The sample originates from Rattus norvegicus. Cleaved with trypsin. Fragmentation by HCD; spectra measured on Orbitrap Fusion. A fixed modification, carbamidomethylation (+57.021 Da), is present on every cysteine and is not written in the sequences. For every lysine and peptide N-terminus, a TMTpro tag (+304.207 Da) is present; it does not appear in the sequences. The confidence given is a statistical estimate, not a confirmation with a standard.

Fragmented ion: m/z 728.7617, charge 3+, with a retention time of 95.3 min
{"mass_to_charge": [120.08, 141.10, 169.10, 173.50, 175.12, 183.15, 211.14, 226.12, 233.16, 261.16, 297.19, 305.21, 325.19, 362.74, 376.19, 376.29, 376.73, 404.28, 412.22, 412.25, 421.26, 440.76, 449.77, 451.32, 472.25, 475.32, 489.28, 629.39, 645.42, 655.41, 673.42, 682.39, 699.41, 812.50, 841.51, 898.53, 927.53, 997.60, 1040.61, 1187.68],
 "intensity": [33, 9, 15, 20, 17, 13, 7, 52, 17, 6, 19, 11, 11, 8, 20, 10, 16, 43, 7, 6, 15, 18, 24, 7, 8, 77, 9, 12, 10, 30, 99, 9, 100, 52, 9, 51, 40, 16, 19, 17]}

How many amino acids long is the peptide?
Peptide length = 18 residues.

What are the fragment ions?
  120.08 imm. F
  141.10 AP-CO internal
  169.10 AP internal
  175.12 y1
  183.15 IP-CO internal
  211.14 IP internal
  226.12 PAG internal
  233.16 FI-CO internal
  261.16 FI internal
  305.21 tag ion
  325.19 PAGV internal
  376.19 FID internal
  376.29 a1
  404.28 b1
  412.22 PISN internal
  472.25 y4-NH3
  475.32 b2
  489.28 y4
  645.42 a4
  655.41 b4-H2O
  673.42 b4
  682.39 y6-NH3
  699.41 y6
  812.50 y7
  841.51 b6
  898.53 b7
  927.53 y8
  997.60 b8
  1040.61 y9
  1187.68 y10

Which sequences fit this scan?
VAPTPAGVFIDIPISNIR
Estimated confidence: 99%
Not ruled out: nothing close